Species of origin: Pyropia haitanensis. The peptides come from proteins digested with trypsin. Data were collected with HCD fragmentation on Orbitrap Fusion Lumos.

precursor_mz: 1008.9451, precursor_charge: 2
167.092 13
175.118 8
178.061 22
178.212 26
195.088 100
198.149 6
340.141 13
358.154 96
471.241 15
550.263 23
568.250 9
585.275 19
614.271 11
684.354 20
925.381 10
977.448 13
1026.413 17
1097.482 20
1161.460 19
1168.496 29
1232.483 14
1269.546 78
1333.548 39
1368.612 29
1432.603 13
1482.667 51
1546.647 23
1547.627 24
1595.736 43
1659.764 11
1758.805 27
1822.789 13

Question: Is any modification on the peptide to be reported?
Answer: Yes. On the peptide: oxidation on M14.

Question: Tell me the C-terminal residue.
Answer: That is arginine (R).

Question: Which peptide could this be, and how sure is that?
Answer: GHYLNVTAATMEDM(ox)YER
Conf.: fairly confident, 85%
Competing matches: GHYLNVTAATM(ox)EDMYER - doubtful, 15%

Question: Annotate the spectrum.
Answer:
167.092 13 [a2]
175.118 8 [y1]
178.061 22 [unassigned]
178.212 26 [unassigned]
195.088 100 [b2]
198.149 6 [unassigned]
340.141 13 [b3-H2O]
358.154 96 [b3]
471.241 15 [b4]
550.263 23 [y4-CH4SO]
568.250 9 [b5-NH3]
585.275 19 [b5]
614.271 11 [y4]
684.354 20 [b6]
925.381 10 [unassigned]
977.448 13 [unassigned]
1026.413 17 [unassigned]
1097.482 20 [unassigned]
1161.460 19 [y9]
1168.496 29 [y10-CH4SO]
1232.483 14 [y10]
1269.546 78 [y11-CH4SO]
1333.548 39 [y11]
1368.612 29 [y12-CH4SO]
1432.603 13 [y12]
1482.667 51 [unassigned]
1546.647 23 [y13]
1547.627 24 [unassigned]
1595.736 43 [y14-CH4SO]
1659.764 11 [y14]
1758.805 27 [y15-CH4SO]
1822.789 13 [y15]